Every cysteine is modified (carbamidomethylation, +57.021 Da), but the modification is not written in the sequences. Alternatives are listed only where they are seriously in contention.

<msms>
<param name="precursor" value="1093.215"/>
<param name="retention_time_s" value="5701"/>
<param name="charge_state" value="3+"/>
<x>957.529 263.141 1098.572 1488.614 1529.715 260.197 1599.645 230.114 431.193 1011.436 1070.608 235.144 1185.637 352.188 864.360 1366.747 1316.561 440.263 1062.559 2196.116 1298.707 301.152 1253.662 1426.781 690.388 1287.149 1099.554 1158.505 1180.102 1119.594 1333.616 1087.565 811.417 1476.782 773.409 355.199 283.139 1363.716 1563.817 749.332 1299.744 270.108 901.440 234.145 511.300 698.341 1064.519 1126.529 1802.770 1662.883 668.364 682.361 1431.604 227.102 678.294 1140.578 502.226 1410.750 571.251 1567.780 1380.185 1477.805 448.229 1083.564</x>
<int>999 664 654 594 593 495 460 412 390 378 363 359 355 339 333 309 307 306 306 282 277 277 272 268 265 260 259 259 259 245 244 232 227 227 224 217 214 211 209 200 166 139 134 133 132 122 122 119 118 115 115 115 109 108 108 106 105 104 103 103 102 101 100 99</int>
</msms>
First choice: QTAFASVDVYPEVDDTIQIDIPEKDIDLK [90%]
Elemental formula: C146H229N33O52; Cleavages seen: 10 of 28; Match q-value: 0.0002; Species: Myxococcus xanthus; Neutral mass: 3276.623 Da; Residues whose order the peaks leave open: Q1-T2, F4-V7, D8-V9, P11-I17, Q18-I19, P22-D27, L28-K29
Matched peaks: 230.114: b2, 260.197: y2, 283.139: b3-H2O, 301.152: b3, 355.199: internal-PEK, 431.193: b4-NH3, 502.226: b5-NH3, 698.341: internal-PEKDID, 901.440: b9-H2O, 957.529: y8, 1070.608: y9, 1098.572: y19++, 1180.102: y20++, 1185.637: y10, 1287.149: y22++, 1426.781: y12, 2196.116: y19

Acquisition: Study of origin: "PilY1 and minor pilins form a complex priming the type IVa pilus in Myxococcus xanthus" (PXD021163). Sample: Myxococcus xanthus DK 1622. Sample conditions: strain: DK1622 derivative. Cleaved with trypsin. Instrument for these spectra: Q Exactive.